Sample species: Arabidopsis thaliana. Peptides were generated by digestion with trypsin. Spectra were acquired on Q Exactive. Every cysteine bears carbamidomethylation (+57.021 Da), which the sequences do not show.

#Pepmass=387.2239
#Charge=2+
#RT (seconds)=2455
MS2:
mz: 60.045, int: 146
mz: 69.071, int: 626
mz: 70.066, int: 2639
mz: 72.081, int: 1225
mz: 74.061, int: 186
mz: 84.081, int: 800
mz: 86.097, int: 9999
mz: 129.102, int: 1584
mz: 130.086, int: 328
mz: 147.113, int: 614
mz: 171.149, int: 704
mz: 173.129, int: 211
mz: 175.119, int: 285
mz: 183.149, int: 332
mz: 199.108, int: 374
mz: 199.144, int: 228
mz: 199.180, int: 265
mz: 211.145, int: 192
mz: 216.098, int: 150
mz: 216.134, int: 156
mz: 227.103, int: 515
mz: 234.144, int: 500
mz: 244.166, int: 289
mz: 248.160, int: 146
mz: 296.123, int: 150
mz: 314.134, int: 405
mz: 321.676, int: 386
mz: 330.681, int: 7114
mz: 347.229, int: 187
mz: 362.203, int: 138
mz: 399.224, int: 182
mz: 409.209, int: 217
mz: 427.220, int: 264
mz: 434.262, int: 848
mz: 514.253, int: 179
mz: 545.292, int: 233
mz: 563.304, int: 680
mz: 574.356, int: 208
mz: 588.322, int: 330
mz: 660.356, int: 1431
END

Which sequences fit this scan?
IPESLSK (near certain)

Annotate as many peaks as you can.
m/z 86.10: immonium L/I
m/z 330.68: y6 2+
m/z 70.07: immonium P
m/z 129.10: y1-H2O
m/z 660.36: y6
m/z 434.26: y4
m/z 84.08: immonium K-NH3
m/z 563.30: y5
m/z 147.11: y1
m/z 227.10: internal-PE
m/z 234.14: y2
m/z 314.13: internal-PES
m/z 321.68: y6-H2O 2+
m/z 199.11: internal-PE-CO
m/z 183.15: a2
m/z 130.09: y1-NH3
m/z 427.22: b4
m/z 545.29: y5-H2O
m/z 409.21: b4-H2O
m/z 211.15: b2
m/z 347.23: y3
m/z 399.22: a4
m/z 514.25: internal-PESLS
m/z 216.13: y2-H2O
m/z 296.12: internal-PES-H2O
m/z 60.05: immonium S

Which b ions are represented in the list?
b2 and b4.

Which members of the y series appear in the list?
y1, y2, y3, y4, y5 and y6.